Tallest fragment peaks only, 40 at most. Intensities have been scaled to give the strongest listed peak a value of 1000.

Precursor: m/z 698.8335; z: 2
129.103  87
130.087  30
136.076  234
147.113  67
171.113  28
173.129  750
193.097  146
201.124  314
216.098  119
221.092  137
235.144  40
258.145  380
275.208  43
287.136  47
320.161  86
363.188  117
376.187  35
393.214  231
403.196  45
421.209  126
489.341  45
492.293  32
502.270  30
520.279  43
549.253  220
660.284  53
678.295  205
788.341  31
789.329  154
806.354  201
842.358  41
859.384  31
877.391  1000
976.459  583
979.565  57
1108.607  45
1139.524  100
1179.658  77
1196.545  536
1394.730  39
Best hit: SLGYVAQEGESEK
How sure: very high
Modified residues: none; Monoisotopic mass: 1395.6518 Da; Precursor mass error: +0.5 ppm; Share of listed intensity explained: 91%; Backbone bonds with an ion: 9 of 12; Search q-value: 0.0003; Neutral mass: 1395.652 Da; Residues whose order the peaks leave open: S1-L2, G9-E10, S11-E12
Peak identities: 129.103 y1-18, 130.087 y1-17, 136.076 Imm-Y, 147.113 y1, 171.113 int LG, 173.129 a2, 193.097 int GY-28, 201.124 b2, 221.092 int GY, 258.145 b3, 320.161 int GYV, 363.188 y3, 393.214 a4, 403.196 b4-18, 421.209 b4, 502.270 b5-18, 520.279 b5, 549.253 y5, 660.284 y6-18, 678.295 y6, 788.341 y7-18, 789.329 y7-17, 806.354 y7, 859.384 y8-18, 877.391 y8, 976.459 y9, 1139.524 y10, 1196.545 y11

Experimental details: The sample was obtained from Enterobacter cloacae. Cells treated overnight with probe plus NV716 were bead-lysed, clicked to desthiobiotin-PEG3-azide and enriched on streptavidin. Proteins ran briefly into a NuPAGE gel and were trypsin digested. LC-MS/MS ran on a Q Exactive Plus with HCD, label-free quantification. Conditions of this sample: strain: ATCC 23355; material: cell lysate; extract: streptavidin enrichment of click-labelled proteins. The protease here was trypsin. Run on Q Exactive Plus. Peaks come from MaxQuant's processed lists, in which most multiply charged fragments are given as 1+.